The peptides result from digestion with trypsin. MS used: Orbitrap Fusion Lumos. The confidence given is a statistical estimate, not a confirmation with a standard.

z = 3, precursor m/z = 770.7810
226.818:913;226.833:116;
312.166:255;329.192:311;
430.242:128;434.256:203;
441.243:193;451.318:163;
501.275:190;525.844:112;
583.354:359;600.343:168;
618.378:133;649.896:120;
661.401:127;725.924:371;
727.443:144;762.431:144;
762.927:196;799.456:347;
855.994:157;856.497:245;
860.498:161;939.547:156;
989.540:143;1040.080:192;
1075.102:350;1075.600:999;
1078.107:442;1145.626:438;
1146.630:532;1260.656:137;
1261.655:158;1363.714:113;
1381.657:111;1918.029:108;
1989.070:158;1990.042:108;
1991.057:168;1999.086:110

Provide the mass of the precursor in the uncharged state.
2309.321 Da, which is the difference m/z − 1.00728 multiplied by 3.

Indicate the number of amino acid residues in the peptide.
A total of 16 residues.

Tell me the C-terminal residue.
R, arginine.

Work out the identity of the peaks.
m/z 329.192: y3 +PGR
m/z 430.242: y4 +T
m/z 501.275: y5 +A
m/z 600.343: y6 +V
m/z 860.498: y8 +FI
m/z 989.540: y9 +E
m/z 1145.626: y11 +GV
m/z 1260.656: y12 +N[Deamidated]
m/z 434.256: b1 +[TMTpro]-E
m/z 618.378: b3 +AL
m/z 525.844: b4++ +K[TMTpro]
m/z 583.354: b5++ +N[Deamidated]
m/z 661.401: b7++ +GV
m/z 725.924: b8++ +E
m/z 799.456: b9++ +F
m/z 855.994: b10++ +I
m/z 312.166: y3-NH3
m/z 856.497: b10++ iso1
m/z 1146.630: y11 iso1
m/z 1261.655: y12 iso1

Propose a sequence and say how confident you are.
[TMTpro]-EALK[TMTpro]N[Deamidated]GVEFIVATPGR
Probability correct: 99%
Lower-ranked matches: nothing close

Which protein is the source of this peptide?
ATP-dependent RNA helicase (rhlB, Q6MHS8), residues 137 to 152.

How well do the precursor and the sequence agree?
Expected m/z 770.7820; deviation -1.2 ppm.

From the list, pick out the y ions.
y3, y4, y5, y6, y8, y9, y11 and y12.

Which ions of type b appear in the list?
b1, b3, b4, b5, b7, b8, b9 and b10.